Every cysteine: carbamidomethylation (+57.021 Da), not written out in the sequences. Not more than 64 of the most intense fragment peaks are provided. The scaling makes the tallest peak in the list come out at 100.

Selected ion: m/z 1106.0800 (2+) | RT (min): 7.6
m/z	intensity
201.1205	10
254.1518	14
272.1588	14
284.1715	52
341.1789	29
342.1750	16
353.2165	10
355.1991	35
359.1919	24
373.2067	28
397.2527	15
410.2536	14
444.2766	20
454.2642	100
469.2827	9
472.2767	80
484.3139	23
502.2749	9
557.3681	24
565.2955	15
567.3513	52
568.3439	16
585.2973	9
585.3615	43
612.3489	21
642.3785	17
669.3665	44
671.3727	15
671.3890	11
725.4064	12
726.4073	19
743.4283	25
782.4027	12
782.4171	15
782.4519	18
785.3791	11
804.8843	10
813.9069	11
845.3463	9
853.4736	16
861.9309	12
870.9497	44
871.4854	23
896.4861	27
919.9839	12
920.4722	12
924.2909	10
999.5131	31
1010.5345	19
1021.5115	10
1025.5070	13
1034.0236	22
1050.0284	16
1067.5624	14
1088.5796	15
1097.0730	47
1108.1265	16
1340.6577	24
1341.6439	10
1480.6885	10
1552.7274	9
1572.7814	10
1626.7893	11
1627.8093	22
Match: LTGTVIGTQGSWNNIGNTIHK, probability 0.99
PTMs: none
Monoisotopic mass: 2210.1444 Da
Precursor error: +0.5 ppm
Bonds covered: 14 of 20
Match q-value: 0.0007
Source protein: Carbohydrate binding family 6 (Cthe_2193, A3DHG6)
Residues: 743-763
Taxon: Acetivibrio thermocellus
Neutral mass: 2210.145 Da
Explained peaks: y2 +HK 284.1715, y3 +I 397.2527, y5 +NT 612.3489, y6 +G 669.3665, y7 +I 782.4519, y8 +N 896.4861, y9 +N 1010.5345, y12 +GSW 1340.6577, y14^2 +TQ 785.3791, y15 +G 1626.7893, y15^2 813.9069, y17^2 +VI 919.9839, b3 +LTG 272.1588, b4 +T 373.2067, b5 +V 472.2767, b6 +I 585.3615, b7 +G 642.3785, b8 +T 743.4283, b9 +Q 871.4854, y14-17 1552.7274, y15-18^2 804.8843, y16-17^2 861.9309, b3-18 254.1518, b4-18 355.1991, b5-18 454.2642, b6-18 567.3513, b8-18 725.4064, b9-18 853.4736, a5 444.2766, a6 557.3681, parent-18^2 1097.0730, internal-NNI 342.1750, internal-TGTV 359.1919

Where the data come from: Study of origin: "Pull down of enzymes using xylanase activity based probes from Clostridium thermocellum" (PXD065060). Sample source (organism): Acetivibrio thermocellus DSM 2360. Conditions of this sample: strain: DSM 2360; material: secretome; medium: MTC medium with cellobiose. Peptides were produced with trypsin as the protease. Instrument for these spectra: timsTOF HT.